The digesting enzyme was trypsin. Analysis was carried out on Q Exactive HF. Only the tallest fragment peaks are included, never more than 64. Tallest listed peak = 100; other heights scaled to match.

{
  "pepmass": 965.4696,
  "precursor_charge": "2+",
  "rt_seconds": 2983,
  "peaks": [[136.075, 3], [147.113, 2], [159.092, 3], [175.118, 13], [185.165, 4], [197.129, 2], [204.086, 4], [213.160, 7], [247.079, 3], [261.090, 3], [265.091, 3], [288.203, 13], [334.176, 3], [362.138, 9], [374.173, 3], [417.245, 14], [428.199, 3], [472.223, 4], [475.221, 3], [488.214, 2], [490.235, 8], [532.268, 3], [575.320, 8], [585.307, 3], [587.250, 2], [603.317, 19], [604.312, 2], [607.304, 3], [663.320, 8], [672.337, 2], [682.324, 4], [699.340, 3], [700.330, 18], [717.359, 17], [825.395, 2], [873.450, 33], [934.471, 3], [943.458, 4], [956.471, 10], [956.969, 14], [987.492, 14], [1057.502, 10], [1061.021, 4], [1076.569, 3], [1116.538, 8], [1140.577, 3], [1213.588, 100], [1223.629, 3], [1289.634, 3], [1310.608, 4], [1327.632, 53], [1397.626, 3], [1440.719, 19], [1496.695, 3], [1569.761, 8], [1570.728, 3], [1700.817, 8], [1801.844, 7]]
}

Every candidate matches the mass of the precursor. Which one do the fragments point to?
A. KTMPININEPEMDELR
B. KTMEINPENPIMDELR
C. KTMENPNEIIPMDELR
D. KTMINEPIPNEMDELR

Choice B (KTMEINPENPIMDELR).

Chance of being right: 99%
Assignments:
y1 +R 175.118
y2 +L 288.203
y3 +E 417.245
y4 +D 532.268
y5 +M 663.320
y7 +PI 873.450
y8 +N 987.492
y9 +E 1116.538
y10 +P 1213.588
y10^2+ 607.304
y11 +N 1327.632
y12 +I 1440.719
y13 +E 1569.761
y14 +M 1700.817
y15 +T 1801.844
b4 490.235
b5 +I 603.317
b6 +N 717.359
b8 +PE 943.458
b9 +N 1057.502
y11-NH3 1310.608
b5-H2O 585.307
b6-NH3 700.330
a5 575.320
p-H2O^2+ 956.471
p-NH3^2+ 956.969
int(ME) 261.090
int(TME) 362.138
int(MEI) 374.173
int(TMEI) 475.221
int(MEIN) 488.214
int(PENPIM) 682.324
int(PIMDEL) 699.340